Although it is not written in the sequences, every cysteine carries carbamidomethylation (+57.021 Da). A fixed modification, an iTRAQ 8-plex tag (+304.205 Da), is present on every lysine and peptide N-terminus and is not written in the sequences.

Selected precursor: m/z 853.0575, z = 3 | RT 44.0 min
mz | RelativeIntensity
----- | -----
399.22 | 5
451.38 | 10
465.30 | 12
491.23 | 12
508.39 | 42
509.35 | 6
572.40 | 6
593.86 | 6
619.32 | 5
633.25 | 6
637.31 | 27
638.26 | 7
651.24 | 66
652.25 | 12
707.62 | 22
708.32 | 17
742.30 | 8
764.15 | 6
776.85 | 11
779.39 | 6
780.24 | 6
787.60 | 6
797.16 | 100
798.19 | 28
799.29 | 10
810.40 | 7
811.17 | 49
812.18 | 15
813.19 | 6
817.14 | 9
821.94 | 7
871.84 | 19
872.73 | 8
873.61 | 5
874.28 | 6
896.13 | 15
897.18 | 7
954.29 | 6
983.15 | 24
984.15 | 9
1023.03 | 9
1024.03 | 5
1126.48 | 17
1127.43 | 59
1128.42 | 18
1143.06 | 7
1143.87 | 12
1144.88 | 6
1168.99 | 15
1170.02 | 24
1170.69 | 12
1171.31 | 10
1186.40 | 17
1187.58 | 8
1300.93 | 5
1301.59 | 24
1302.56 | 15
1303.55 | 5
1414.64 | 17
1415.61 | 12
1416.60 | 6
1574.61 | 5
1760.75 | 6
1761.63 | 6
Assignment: CSVCPDYDLCSVCEGK [0.99]
PTMs: only the fixed ones; Formula: C91[13C]14H169N27[15N]2O36S4; Mass error: -2.8 ppm; Backbone bonds with an ion: 11 of 15; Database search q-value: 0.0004; Residues whose order the peaks leave open: S2-V3, P5-Y7, S11-V12
What each peak is: y4 2+ (399.22); y1 (451.38); b1 (465.30); y2-NH3 (491.23); y2 (508.39); y2 M+1 (509.35); y7 2+ (572.40); y3-H2O (619.32); b3-H2O (633.25); y3 (637.31); y3 M+1 (638.26); b3 or b8 2+ (651.24); b9 2+ (707.62); b10 2+ (787.60); y4 (797.16); y4 M+1 (798.19); b4 (811.17); b4 M+1 (812.18); b12-H2O 2+ (871.84); y12 2+ (874.28); y13 2+ (954.29); y7-NH3 (1126.48); b7 (1186.40); b7 M+1 (1187.58); b8 (1301.59); b8 M+1 (1302.56); b9 (1414.64); b9 M+1 (1415.61); b10 (1574.61); b12 (1760.75); b12 M+1 (1761.63)

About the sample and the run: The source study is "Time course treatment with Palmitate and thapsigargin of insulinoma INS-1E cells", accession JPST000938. The sample under study is from Rattus rattus. Sample details: material: INS-1E insulinoma cells; strain: INS-1E. Peptides were produced with trypsin as the protease. Instrument and fragmentation method: LTQ Orbitrap Velos, CID. Low-resolution MS/MS; allow 0.5 m/z on fragment masses.